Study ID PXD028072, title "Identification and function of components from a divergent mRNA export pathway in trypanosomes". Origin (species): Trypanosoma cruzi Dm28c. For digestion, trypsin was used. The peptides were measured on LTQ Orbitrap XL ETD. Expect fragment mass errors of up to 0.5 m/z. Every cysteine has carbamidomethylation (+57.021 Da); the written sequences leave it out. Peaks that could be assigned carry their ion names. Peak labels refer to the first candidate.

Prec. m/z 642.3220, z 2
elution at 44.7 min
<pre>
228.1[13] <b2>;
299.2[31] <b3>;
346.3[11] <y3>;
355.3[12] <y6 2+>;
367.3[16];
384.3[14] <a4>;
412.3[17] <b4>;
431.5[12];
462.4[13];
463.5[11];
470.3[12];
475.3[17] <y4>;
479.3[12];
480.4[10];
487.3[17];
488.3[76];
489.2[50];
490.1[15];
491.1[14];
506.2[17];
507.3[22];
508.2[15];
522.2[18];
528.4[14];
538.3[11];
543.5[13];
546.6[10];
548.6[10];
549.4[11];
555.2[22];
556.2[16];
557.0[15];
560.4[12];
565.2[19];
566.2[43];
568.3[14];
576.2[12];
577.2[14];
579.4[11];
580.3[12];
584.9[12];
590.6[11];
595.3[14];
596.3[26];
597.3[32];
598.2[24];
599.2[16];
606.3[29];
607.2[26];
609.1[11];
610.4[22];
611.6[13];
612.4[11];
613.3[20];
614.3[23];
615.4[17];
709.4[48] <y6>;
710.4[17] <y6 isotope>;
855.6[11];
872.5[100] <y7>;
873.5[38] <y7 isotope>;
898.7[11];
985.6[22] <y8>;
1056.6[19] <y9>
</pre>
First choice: LNAIYSFEGNR
Match confidence: 0.99
Formula: C57H86N16O18 | Share of listed intensity explained: 28% | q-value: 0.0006 | Protein match: Putative thimet oligopeptidase, putative,metallo-peptidase, clan MA(E), family M3 (TCDM_11091, V5AKY1) | Residues: 43-53